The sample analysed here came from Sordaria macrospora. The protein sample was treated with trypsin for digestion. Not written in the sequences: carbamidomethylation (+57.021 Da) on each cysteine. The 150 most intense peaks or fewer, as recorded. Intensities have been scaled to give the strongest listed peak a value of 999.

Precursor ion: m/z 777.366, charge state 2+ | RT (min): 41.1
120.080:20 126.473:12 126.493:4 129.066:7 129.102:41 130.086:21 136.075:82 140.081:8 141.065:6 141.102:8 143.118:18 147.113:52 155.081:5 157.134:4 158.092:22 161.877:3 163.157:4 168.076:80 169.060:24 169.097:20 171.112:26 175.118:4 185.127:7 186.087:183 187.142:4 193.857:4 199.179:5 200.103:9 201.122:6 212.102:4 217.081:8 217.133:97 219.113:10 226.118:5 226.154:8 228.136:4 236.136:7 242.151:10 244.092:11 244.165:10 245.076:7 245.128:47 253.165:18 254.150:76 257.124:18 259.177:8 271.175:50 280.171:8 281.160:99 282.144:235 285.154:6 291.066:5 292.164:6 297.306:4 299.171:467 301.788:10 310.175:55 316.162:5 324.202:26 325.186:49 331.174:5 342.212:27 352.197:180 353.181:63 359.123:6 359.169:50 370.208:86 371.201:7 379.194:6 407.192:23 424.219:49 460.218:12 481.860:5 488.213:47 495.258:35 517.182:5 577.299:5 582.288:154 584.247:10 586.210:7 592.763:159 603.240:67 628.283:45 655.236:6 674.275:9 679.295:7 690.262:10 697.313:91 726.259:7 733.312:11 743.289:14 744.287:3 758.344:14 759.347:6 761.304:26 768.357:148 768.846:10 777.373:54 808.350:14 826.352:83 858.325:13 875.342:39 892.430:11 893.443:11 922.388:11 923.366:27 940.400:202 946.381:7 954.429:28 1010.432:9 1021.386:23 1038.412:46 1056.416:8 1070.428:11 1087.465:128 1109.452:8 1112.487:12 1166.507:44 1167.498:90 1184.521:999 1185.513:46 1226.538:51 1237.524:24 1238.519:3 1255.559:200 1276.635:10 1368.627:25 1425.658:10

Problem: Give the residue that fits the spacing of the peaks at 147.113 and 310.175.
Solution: The spacing comes out at 163.062. That corresponds to tyrosine (Y), residue mass 163.063.

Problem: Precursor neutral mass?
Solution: Subtract 1.00728 from the m/z and multiply the result by 2: 1552.717 Da.

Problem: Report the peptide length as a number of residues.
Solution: Length: 14 residues.

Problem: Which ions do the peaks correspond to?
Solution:
147.11 y1+
310.18 y2+
424.22 y3+
495.26 y4+
582.29 y5+
697.31 y6+
826.35 y7+
940.40 y8+
1087.47 y9+
1184.52 y10+
592.76 y10++
1255.56 y11+
628.28 y11++
1425.66 y13+
186.09 b2+
299.17 b3+
370.21 b4+
129.10 y1-H2O+
130.09 y1-NH3+
292.16 y2-H2O+
407.19 y3-NH3+
808.35 y7-H2O+
922.39 y8-H2O+
923.37 y8-NH3+
1166.51 y10-H2O+
1167.50 y10-NH3+
584.25 y10-NH3++
168.08 b2-H2O+
169.06 b2-NH3+
281.16 b3-H2O+
282.14 b3-NH3+
352.20 b4-H2O+
353.18 b4-NH3+
954.43 b9-H2O+
1226.54 b12-H2O+
158.09 a2+
271.18 a3+
342.21 a4+
768.36 precursor-H2O++
768.85 precursor-NH3++
141.10 int. AP-CO
143.12 int. GL-CO
157.13 int. LA-CO
169.10 int. AP
171.11 int. GL
185.13 int. LA
217.08 int. ED-CO
217.13 int. PF-CO
242.15 int. GLA
244.09 int. NE
245.08 int. ED
245.13 int. PF
359.17 int. PFN
488.21 int. PFNE
603.24 int. PFNED
120.08 immonium F
136.08 immonium Y

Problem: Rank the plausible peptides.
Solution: QGLAPFNEDSANYK
Certainty: confident, 99%
Close rivals: none found

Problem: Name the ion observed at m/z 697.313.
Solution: m/z 697.313: y6+, the last 6 residues (DSANYK), charge 1+.

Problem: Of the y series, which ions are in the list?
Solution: y1, y2, y3, y4, y5, y6, y7, y8, y9, y10, y11 and y13.